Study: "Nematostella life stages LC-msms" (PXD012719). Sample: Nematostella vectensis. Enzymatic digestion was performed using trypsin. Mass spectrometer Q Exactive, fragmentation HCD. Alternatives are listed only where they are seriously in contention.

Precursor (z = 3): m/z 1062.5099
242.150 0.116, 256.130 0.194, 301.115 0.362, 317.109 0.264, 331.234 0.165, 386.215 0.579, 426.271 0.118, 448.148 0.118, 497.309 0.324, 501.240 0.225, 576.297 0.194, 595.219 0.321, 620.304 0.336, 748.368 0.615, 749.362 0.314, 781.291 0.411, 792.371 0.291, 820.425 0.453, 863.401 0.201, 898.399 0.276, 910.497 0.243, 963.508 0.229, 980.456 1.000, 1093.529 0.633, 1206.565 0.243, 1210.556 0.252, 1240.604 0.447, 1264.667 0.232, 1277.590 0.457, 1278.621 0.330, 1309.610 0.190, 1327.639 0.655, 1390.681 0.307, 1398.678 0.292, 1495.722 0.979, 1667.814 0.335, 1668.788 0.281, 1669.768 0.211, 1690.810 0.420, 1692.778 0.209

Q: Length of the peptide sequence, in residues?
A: Residues: 28.

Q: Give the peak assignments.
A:
- 331.234: y3 +ALK
- 620.304: y5 +C(+57.02)E
- 820.425: y7 +SL
- 980.456: y8 +C(+57.02)
- 1093.529: y9 +L
- 1240.604: y10 +F
- 1327.639: y11 +S
- 1398.678: y12 +A
- 1495.722: y13 +P
- 748.368: y13++
- 317.109: b3 +NSD
- 448.148: b4 +M
- 595.219: b5 +F
- 781.291: b6 +W
- 1206.565: b10
- 1277.590: b11 +A
- 1390.681: b12 +I
- 1690.810: b15 +QGD
- 242.150: int. IQ
- 256.130: int. PAS
- 301.115: int. QGD
- 426.271: int. KPTV

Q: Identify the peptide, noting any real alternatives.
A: NSDMFWKPTVAIQGDPASFLC(+57.02)SLC(+57.02)EALK
Estimated confidence: 99%